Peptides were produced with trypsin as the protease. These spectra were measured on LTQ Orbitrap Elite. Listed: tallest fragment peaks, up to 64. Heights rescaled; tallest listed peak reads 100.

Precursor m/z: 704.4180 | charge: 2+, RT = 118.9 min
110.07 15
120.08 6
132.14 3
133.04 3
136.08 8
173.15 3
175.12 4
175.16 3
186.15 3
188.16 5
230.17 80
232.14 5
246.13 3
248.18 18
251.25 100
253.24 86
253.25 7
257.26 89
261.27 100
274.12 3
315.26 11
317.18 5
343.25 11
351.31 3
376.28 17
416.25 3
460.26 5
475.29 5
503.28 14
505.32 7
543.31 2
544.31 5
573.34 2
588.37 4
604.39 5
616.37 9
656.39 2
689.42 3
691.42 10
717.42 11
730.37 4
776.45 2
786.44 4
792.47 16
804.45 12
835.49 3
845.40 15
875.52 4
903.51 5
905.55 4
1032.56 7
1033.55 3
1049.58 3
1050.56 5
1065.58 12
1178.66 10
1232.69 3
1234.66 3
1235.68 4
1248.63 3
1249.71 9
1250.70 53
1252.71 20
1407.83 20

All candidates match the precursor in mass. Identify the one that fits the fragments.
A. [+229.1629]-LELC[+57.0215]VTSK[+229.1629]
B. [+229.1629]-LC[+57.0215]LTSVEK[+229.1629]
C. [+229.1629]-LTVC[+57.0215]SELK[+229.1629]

B ([+229.1629]-LC[+57.0215]LTSVEK[+229.1629]).

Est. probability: 0.99
Labelled peaks:
- y1 +K[+229.1629], 376.28
- y2 +E, 505.32
- y3 +V, 604.39
- y4 +S, 691.42
- y5 +T, 792.47
- y6 +L, 905.55
- y7 +C[+57.0215], 1065.58
- b1 +[+229.1629]-L, 343.25
- b2 +C[+57.0215], 503.28
- b3 +L, 616.37
- b4 +T, 717.42
- b5 +S, 804.45
- b6 +V, 903.51
- b7 +E, 1032.56
- b5-H2O, 786.44
- a1, 315.26
- a2, 475.29
- a3, 588.37
- a4, 689.42
- a5, 776.45
- a6, 875.52
- prec, 1407.83
- immonium C(cam), 133.04
- cleaved tag, 230.17